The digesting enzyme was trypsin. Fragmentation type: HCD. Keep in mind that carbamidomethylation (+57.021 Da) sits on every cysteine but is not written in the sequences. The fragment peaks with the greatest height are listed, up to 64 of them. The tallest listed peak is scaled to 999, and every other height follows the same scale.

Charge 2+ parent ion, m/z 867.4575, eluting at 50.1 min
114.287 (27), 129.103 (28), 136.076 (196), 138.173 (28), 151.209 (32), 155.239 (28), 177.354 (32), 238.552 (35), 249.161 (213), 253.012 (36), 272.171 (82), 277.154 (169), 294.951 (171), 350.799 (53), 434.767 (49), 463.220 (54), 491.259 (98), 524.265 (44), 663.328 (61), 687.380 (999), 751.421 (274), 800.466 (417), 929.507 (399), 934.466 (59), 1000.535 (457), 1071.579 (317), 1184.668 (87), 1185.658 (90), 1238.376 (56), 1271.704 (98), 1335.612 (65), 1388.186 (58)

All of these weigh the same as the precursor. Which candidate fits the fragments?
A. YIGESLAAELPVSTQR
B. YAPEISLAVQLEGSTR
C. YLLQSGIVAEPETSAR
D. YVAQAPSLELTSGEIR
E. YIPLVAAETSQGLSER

It is A, YIGESLAAELPVSTQR.

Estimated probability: 0.99
Interpreted peaks: 136.076 (immonium Y), 249.161 (a2), 277.154 (b2), 463.220 (b4), 491.259 (y4), 663.328 (b6), 687.380 (y6), 800.466 (y7), 929.507 (y8), 934.466 (b9), 1000.535 (y9), 1071.579 (y10), 1184.668 (y11), 1271.704 (y12)